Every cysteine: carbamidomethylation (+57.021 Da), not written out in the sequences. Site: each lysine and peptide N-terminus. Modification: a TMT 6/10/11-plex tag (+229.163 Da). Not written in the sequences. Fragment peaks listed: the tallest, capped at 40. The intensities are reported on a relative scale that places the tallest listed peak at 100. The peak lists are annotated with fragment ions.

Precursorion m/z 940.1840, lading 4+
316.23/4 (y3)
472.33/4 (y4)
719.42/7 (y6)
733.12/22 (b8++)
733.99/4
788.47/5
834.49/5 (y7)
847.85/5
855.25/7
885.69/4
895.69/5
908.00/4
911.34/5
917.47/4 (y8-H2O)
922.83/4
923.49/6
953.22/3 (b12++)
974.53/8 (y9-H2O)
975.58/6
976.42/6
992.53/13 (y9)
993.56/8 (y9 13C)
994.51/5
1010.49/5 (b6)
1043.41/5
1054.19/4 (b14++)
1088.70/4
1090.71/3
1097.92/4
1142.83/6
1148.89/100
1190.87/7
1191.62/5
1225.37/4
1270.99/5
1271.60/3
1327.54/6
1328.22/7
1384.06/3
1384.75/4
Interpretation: EEM[Oxidation]EMDPKPDLDSDSWCLLGTDSCRPSL
Chance of being right: 0.65
Alternative assignments: EEMEM[Oxidation]DPKPDLDSDSWCLLGTDSCRPSL (confidence 0.35)
The doubt is over which residue is modified.
Protein's organism: Homo sapiens
Measured neutral mass: 3756.707 Da

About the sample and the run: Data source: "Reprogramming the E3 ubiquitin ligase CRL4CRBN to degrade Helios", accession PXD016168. Taxon: Homo sapiens. Recorded for this sample: run type: fraction series; strain: Jurkat; material: cells; health: T-cell acute lymphoblastic leukemia cell line; time: 4 hours; tmt channels: vehicle (DMSO) x3, ALV1 1 µM, ALV2 1 µM; fraction: 15. Enzyme: trypsin. Spectra from Orbitrap Fusion Lumos, fragmentation method CID. Fragment m/z values are accurate only to about 0.5.